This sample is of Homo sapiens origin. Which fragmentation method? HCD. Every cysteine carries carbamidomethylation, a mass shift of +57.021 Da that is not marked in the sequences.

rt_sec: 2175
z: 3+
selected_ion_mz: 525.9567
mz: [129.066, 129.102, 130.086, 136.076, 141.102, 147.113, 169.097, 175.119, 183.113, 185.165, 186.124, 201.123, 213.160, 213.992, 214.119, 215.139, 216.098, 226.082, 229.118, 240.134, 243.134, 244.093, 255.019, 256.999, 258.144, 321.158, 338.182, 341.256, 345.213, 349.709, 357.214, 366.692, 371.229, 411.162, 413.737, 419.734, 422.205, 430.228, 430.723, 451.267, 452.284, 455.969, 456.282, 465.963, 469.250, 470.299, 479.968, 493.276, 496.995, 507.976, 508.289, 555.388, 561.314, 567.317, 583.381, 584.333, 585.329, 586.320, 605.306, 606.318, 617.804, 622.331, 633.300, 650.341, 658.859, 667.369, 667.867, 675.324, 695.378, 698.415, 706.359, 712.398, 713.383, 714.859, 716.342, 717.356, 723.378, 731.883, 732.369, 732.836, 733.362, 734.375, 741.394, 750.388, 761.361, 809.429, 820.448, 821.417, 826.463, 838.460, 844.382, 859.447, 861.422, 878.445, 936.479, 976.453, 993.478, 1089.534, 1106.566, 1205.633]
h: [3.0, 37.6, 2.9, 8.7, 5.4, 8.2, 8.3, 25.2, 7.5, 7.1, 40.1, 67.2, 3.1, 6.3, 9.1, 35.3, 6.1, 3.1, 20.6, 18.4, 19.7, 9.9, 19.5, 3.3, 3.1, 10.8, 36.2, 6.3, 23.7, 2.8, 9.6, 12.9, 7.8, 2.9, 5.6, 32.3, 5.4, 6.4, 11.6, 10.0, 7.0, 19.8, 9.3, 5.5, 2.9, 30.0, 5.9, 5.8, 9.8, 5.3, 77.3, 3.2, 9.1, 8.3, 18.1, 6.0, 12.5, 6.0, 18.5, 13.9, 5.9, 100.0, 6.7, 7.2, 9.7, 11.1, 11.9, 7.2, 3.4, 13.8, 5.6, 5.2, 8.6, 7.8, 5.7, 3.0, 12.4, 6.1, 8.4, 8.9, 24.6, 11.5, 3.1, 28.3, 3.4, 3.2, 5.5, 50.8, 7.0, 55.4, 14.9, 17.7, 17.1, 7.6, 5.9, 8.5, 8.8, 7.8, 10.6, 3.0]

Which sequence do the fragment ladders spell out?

Converting the precursor at m/z 525.9567 (3+) to neutral mass gives 1574.848 Da.

y ladder (C-terminus first), start = water + proton (19.018):
y1 175.119: +156.101 = R
y2 338.182: +163.063 = Y
y3 451.267: +113.085 = L/I
y4 508.289: +57.022 = G
y5 622.331: +114.042 = N
y6 750.388: +128.057 = Q
y7 878.445: +128.057 = Q
y8 993.478: +115.033 = D
y9 1106.566: +113.088 = L/I
y10 1205.633: +99.067 = V
MH+ exceeds the last y ion by 370.22, corresponding to an unassigned stretch

b ions in order from the N-terminus, measured from a proton (1.007):
b? 470.299: +469.292 = an unassigned stretch
b? 698.415: +228.116 = a gap that fits D + L/I, or E + V (order open)
b? 826.463: +128.048 = Q

Result: [gap 370.22]VLDQQNGLYR, incomplete where a mass is shown. Read L as L or I.

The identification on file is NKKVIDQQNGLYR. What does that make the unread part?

370.22: NKK, 370.233 by calculation
Whole peptide: calculated 1574.853 Da, measured 1574.848.

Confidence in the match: 98%
Peak annotations: 622.331: y5; 508.289: y4; 186.124: b3²⁺; 338.182: y2; 470.299: b4; 750.388: y6; 175.119: y1; 733.362: y6-NH3; 605.306: y5-NH3; 861.422: y7-NH3; 698.415: b6; 667.867: y11²⁺ iso1; 667.369: y11²⁺; 321.158: y2-NH3; 1106.566: y9; 451.267: y3; 658.859: y11-NH3²⁺; 456.282: int(KVID); 993.478: y8; 136.076: Y immonium; 976.453: y8-NH3; 1089.534: y9-NH3; 878.445: y7; 826.463: b7; 341.256: int(KVI); 413.737: b7²⁺; 1205.633: y10; 469.250: b8-NH3²⁺; 349.709: b6²⁺